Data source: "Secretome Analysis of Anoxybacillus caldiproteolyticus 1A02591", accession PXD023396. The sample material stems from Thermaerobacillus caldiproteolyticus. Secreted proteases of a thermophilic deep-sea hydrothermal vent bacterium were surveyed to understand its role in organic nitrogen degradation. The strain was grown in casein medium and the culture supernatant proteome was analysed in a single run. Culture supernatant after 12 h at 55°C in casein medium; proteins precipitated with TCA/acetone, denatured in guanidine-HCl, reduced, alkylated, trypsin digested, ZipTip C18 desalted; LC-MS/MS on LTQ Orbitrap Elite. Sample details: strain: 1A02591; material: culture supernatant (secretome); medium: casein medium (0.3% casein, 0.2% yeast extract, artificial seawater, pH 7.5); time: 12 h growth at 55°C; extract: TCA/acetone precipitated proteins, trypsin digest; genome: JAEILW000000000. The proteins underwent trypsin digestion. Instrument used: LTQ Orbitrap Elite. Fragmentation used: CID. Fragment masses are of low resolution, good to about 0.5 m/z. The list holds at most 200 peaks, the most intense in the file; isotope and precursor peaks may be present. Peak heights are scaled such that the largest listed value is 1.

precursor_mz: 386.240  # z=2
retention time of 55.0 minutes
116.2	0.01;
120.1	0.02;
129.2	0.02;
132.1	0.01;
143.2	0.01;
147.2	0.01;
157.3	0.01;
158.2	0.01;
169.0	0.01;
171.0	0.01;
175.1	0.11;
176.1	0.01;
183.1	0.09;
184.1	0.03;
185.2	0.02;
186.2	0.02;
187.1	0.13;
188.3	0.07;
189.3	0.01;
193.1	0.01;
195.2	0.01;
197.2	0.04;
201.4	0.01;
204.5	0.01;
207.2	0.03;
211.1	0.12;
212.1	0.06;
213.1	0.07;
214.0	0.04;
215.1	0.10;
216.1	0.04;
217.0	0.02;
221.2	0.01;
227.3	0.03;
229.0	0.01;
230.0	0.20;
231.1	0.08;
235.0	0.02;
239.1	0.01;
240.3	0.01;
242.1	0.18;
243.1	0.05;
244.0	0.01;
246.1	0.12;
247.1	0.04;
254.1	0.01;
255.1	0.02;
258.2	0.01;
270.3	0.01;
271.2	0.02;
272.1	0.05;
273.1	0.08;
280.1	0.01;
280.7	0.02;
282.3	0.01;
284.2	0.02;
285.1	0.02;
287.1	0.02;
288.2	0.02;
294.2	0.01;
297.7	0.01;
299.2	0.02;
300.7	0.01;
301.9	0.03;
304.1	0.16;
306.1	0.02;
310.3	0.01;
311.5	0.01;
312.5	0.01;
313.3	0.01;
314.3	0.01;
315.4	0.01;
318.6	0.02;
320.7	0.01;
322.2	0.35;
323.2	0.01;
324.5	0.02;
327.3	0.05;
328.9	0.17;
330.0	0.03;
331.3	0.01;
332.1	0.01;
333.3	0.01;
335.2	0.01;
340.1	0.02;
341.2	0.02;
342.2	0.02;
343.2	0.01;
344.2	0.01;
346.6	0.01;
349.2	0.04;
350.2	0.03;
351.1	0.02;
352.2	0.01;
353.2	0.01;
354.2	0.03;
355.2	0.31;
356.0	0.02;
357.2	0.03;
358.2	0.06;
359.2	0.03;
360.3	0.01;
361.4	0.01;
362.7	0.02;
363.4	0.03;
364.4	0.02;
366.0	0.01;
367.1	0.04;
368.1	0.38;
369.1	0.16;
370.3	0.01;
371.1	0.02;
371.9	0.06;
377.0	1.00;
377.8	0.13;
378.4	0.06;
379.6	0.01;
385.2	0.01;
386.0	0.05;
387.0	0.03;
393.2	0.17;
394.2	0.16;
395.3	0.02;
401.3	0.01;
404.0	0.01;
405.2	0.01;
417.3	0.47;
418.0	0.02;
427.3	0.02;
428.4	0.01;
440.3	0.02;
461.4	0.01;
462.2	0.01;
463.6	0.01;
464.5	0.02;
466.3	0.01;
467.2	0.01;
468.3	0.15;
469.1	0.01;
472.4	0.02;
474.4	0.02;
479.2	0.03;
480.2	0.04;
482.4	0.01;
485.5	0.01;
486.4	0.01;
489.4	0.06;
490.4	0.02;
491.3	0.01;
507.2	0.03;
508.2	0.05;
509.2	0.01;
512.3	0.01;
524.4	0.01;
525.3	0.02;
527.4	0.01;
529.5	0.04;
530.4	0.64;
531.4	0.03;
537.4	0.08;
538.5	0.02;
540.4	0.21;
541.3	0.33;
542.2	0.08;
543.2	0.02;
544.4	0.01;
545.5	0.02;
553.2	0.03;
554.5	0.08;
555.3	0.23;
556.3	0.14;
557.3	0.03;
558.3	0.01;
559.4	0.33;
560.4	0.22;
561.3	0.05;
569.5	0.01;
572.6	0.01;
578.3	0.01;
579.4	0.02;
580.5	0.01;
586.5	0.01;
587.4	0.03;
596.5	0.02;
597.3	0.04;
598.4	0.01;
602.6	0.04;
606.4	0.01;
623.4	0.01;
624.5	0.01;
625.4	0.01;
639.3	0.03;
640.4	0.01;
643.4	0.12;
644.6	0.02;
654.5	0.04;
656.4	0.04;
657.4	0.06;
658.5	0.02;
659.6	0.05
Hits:
* GAILLER (near certain, 99%)
PTMs: none
Calculated monoisotopic mass: 770.4650 Da
Backbone bonds with an ion: 5 of 6
Source protein: Ethylmalonyl-CoA decarboxylase (HNR31_000866, A0A7V9Z4Y3)
Location: 2-8
Taxon: Thermaerobacillus caldiproteolyticus
Residues whose order the peaks leave open: G1-A2
Assignments: 175.1 y1, 304.1 y2, 417.3 y3, 530.4 y4, 643.4 y5, 322.2 y5++, 242.1 b3, 355.2 b4, 468.3 b5, 597.3 b6, 377.0 precursor-H2O++, 356.0 b4 13C, 531.4 y4 13C, 598.4 b6 13C, 644.6 y5 13C